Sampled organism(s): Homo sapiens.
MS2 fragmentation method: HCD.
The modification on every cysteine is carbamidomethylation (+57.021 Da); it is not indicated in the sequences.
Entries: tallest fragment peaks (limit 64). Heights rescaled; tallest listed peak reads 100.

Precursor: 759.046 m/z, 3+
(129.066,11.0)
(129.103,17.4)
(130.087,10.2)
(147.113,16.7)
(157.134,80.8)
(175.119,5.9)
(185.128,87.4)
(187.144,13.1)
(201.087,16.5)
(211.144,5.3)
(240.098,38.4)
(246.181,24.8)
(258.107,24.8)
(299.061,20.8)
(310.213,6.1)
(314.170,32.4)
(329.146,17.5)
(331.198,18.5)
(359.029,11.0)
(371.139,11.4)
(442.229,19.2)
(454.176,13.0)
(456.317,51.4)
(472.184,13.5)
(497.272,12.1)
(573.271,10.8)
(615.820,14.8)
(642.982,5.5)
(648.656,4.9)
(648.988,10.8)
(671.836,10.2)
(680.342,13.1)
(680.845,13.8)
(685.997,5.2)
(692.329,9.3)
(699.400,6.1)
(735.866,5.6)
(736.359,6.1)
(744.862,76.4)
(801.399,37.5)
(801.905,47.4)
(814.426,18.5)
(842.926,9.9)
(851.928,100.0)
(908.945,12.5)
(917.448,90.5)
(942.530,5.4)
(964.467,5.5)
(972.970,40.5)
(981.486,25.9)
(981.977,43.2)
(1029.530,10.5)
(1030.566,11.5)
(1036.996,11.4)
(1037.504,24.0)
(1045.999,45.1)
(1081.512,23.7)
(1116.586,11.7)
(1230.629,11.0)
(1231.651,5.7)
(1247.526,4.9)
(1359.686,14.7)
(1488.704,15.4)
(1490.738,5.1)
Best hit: LAEQMTIEENSSKDNEPIVK (0.99)
Formula: C95H159N25O37S | Theoretical neutral mass: 2274.1049 Da | Matched intensity: 81% | Protein match: Cyclin-dependent kinase 17 (CDK17, Q00537) | Residues: 25-44 | Protein's organism: Homo sapiens | Neutral mass: 2274.116 Da | Residues whose order the peaks leave open: N15-E16, P17-I18
Fragment matches:
| m/z | ion |
|---|---|
| 129.103 | y1-H2O |
| 130.087 | y1-NH3 |
| 147.113 | y1 |
| 157.134 | a2 |
| 185.128 | b2 |
| 201.087 | int. AE |
| 211.144 | int. PI |
| 240.098 | int. EQ-H2O |
| 246.181 | y2 |
| 258.107 | int. EQ |
| 310.213 | int. PIV |
| 314.170 | b3 |
| 329.146 | int. AEQ |
| 442.229 | b4 |
| 456.317 | y4 |
| 573.271 | b5 |
| 615.820 | y11²⁺ |
| 680.342 | y12²⁺ |
| 680.845 | y12²⁺ iso1 |
| 699.400 | y6 |
| 735.866 | y13-H2O²⁺ |
| 744.862 | y13²⁺ |
| 801.399 | y14²⁺ |
| 801.905 | y14²⁺ iso1 |
| 814.426 | y7 |
| 842.926 | y15-H2O²⁺ |
| 851.928 | y15²⁺ |
| 908.945 | y16-NH3²⁺ |
| 917.448 | y16²⁺ |
| 942.530 | y8 |
| 972.970 | y17-NH3²⁺ |
| 981.486 | y17²⁺ |
| 1036.996 | y18-H2O²⁺ |
| 1037.504 | y18-H2O²⁺ iso1 |
| 1045.999 | y18²⁺ |
| 1081.512 | y19²⁺ |
| 1116.586 | y10 |
| 1230.629 | y11 |
| 1359.686 | y12 |
| 1488.704 | y13 |